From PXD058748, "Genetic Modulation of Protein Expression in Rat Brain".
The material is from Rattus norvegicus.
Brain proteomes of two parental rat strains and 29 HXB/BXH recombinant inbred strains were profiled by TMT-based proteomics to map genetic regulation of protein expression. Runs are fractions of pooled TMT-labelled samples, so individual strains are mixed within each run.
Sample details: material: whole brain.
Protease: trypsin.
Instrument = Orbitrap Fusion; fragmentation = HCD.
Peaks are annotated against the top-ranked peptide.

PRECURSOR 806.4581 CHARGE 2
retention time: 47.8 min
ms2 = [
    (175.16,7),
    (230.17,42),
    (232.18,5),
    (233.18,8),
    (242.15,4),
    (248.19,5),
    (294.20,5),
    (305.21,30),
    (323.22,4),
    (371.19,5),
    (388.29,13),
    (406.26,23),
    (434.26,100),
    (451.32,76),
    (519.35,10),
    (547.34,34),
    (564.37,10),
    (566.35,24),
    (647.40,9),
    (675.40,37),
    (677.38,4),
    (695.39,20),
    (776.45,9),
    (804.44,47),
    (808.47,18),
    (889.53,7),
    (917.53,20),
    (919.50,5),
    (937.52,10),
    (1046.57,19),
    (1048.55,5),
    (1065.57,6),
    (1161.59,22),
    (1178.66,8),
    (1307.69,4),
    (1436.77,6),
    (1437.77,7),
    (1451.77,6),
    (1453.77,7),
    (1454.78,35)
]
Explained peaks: 451.32 [y1 +K(tmtpro)], 566.35 [y2 +D], 695.39 [y3 +E], 808.47 [y4 +L], 937.52 [y5 +E], 1065.57 [y6 +Q], 1178.66 [y7 +I], 434.26 [b1 +(tmtpro)-E], 547.34 [b2 +I], 675.40 [b3 +Q], 804.44 [b4 +E], 917.53 [b5 +L], 1046.57 [b6 +E], 1161.59 [b7 +D], 677.38 [y3-H2O], 919.50 [y5-H2O], 1048.55 [y6-NH3], 406.26 [a1], 519.35 [a2], 647.40 [a3], 776.45 [a4], 889.53 [a5], 242.15 [internal IQ], 371.19 [internal IQE], 305.21 [tag ion]
Candidates, best first:
* (tmtpro)-EIQELEDK(tmtpro) - 0.75